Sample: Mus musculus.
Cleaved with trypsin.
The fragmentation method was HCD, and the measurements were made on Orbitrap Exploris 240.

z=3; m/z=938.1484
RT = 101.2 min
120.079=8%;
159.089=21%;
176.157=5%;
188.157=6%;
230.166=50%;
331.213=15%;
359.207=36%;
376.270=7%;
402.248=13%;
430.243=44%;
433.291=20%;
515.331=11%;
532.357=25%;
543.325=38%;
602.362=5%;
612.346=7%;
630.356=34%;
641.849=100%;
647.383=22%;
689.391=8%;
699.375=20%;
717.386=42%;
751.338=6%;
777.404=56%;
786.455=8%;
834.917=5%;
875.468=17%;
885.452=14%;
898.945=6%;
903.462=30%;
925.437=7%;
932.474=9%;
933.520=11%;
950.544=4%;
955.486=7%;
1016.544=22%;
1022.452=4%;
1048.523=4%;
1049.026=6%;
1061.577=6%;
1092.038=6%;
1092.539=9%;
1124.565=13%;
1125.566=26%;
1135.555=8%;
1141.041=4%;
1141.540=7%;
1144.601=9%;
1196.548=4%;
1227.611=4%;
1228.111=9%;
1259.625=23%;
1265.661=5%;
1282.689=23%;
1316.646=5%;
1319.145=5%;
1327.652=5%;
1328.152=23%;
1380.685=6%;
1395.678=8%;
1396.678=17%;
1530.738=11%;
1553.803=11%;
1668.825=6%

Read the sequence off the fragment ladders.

The precursor appears at m/z 938.1484 with charge 3+; its neutral mass is 2811.423 Da.

The y-ion series, read from the C-terminus, with a start of 19.018 (water plus a proton):
y1 376.270: +357.252 = K(+229.16)
y2 433.291: +57.021 = G
y3 532.357: +99.066 = V
y4 647.383: +115.026 = D
y6 950.544: +303.161 = a gap that could be F + R
y(n) 1282.689: +332.145 = an open gap
y(n) 1553.803: +271.114 = a gap that could be D + R
y(n) 1668.825: +115.022 = D
The gap from the last y ion to the whole peptide (MH+) is 1143.61, which corresponds to an open gap

The b ions, taken from the N-terminus, build up from a proton (1.007):
b1 359.207: +358.200 = E with the terminal +229.16
b2 430.243: +71.036 = A
b3 543.325: +113.082 = L/I
b4 630.356: +87.031 = S
b5 717.386: +87.030 = S
b6 903.462: +186.076 = W
b7 1016.544: +113.082 = L/I
b8 1144.601: +128.057 = Q
b9 1259.625: +115.024 = D
b10 1316.646: +57.021 = G
b12 1530.738: +214.092 = a gap that could be D + V

From these steps alone: (tmt)-EALSSWLQDG[214.092 Da][332.145 Da][303.161 Da]DVGK(tmt). Read L as L or I.

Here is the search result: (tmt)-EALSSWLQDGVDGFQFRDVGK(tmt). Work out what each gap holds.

214.092 Da is VD, whose residues add up to 214.095.
332.145 Da is GFQ, whose residues add up to 332.148.
303.161 Da is FR, whose residues add up to 303.170.
Whole peptide: calculated 2811.460 Da, measured 2811.423.

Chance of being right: 99%
Annotated peaks:
641.849 → y9²⁺
777.404 → y12²⁺
230.166 → intact tag
430.243 → b2
717.386 → b5
543.325 → b3
359.207 → b1
630.356 → b4
903.462 → b6
532.357 → y3
1282.689 → y9
1259.625 → b9
1016.544 → b7
647.383 → y4
159.089 → imm W
433.291 → y2
699.375 → b5-H2O
875.468 → a6
331.213 → a1
885.452 → b6-H2O
402.248 → y5²⁺
1553.803 → y12
933.520 → y6-NH3
515.331 → a3
1530.738 → b12
1144.601 → b8
1092.539 → y17²⁺ isotope
1228.111 → y20²⁺ isotope
932.474 → p-NH3³⁺
689.391 → a5
120.079 → imm F
1135.555 → y18²⁺
786.455 → y5-NH3
376.270 → y1
612.346 → b4-H2O
1141.540 → b18²⁺ isotope
955.486 → y15²⁺
898.945 → y14²⁺
1380.685 → y10-NH3
1049.026 → y16²⁺ isotope
1061.577 → y7-NH3
1092.038 → y17²⁺
1668.825 → y13
1265.661 → y9-NH3
834.917 → y13²⁺
602.362 → a4
1316.646 → b10
1048.523 → y16²⁺
1227.611 → y20²⁺
1141.041 → b18²⁺
950.544 → y6